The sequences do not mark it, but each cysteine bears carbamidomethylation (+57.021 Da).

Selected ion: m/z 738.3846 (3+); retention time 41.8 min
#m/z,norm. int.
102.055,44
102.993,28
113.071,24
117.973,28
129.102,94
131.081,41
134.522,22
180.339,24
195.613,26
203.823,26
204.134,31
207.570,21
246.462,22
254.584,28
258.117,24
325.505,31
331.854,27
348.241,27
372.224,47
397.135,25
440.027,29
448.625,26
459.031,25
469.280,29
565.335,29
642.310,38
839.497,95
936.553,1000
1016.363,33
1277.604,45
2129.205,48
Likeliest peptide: ESNYTKPGGTLEPPVK(ac)TPAGK
P(correct): 0.60
Other candidates: none found
Neutral mass: 2212.132 Da
Ion assignments:
a(1)	102.055
y(1)-H2O	129.102
y(2)	204.134
y(4)	372.224
int PPVK(ac)T	565.335
y(8)	839.497
y(9)	936.553
b(12)	1277.604

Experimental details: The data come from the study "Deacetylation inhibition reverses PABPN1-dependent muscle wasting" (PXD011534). The sample material stems from Mus musculus. Conditions of this sample: genotype: PABPN1 knockdown (shRNA); extract: acetyl-lysine peptide enrichment. Protein digestion was performed with trypsin. Recorded on Q Exactive.